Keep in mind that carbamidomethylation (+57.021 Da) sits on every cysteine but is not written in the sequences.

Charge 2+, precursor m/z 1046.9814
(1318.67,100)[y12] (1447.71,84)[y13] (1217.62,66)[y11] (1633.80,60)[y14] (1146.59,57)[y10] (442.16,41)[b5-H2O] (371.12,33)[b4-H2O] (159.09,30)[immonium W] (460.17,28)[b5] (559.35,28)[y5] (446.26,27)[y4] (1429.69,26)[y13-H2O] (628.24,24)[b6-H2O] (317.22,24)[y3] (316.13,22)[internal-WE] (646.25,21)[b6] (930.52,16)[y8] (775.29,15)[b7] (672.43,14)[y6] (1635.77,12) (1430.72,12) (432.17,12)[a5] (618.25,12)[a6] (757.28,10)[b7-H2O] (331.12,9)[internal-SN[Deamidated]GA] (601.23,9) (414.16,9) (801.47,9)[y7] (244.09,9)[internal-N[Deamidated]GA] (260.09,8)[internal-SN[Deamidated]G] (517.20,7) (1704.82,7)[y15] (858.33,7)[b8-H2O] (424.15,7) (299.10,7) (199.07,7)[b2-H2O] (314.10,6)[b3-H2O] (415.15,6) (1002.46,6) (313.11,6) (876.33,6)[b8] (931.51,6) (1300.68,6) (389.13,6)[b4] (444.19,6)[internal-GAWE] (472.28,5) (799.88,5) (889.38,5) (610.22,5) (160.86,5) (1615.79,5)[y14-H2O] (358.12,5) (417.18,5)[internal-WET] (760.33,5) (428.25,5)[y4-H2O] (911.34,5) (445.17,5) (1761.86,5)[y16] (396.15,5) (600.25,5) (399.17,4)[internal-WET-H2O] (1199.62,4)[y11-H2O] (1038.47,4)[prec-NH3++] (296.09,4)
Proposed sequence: ESN[Deamidated]GAWETATDEEIIEGIK
Probability: 0.65
Observed mass: 2091.948 Da

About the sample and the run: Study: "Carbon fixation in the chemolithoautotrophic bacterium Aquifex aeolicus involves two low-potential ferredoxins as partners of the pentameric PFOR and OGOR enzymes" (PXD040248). This one is from Aquifex aeolicus. Sample conditions: strain: VF5; material: cells; medium: SME mineral medium with H2/CO2 and thiosulfate; time: late exponential phase; extract: soluble fraction. Proteolysis was carried out with trypsin. Spectra were recorded on Q Exactive using HCD fragmentation.